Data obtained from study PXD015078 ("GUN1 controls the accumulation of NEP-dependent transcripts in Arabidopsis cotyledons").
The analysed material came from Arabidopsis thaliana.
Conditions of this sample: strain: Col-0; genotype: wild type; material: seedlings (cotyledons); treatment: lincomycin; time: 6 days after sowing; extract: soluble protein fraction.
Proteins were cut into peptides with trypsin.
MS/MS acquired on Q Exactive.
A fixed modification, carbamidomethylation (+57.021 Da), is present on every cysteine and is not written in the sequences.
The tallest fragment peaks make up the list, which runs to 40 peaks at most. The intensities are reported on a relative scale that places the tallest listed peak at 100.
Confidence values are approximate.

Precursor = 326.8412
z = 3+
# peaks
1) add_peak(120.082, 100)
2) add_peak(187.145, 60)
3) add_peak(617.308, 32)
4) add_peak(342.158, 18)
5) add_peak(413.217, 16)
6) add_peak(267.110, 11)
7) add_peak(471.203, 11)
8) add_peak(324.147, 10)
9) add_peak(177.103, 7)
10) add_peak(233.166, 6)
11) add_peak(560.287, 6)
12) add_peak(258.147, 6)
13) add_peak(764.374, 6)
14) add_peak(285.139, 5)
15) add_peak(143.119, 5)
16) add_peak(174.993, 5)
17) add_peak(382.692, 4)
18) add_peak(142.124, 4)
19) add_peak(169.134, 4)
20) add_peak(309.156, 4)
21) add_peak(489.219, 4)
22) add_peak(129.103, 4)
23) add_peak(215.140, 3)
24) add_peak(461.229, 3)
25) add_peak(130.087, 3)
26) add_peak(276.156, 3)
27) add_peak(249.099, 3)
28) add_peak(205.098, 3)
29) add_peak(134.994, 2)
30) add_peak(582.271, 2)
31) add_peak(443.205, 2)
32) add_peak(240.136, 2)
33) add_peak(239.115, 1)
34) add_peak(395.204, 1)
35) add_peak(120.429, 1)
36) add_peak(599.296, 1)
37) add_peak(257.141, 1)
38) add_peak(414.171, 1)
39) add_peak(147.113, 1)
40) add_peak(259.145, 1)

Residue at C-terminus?
Residue: lysine (K).

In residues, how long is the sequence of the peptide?
Number of residues: 8.

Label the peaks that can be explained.
120.082 is immonium F, 187.145 is a(2), 617.308 is y(5), 342.158 is int. GFH, 413.217 is y(3), 267.110 is int. HE, 471.203 is int. GFHE, 177.103 is int. FG-28, 560.287 is y(4), 258.147 is y(2)-18, 764.374 is y(6), 382.692 is y(6)(2+), 309.156 is y(5)(2+), 129.103 is y(1)-18, 215.140 is b(2), 130.087 is y(1)-17, 276.156 is y(2), 249.099 is int. HE-18, 205.098 is int. FG, 239.115 is int. HE-28, 395.204 is y(3)-18, 599.296 is y(5)-18, 147.113 is y(1)

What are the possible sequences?
TLFGFHEK (0.99)

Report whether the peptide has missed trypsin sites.
Count: 0.

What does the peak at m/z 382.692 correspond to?
That's y(6)(2+) at m/z 382.692, in other words the last 6 residues (FGFHEK), charge 2+.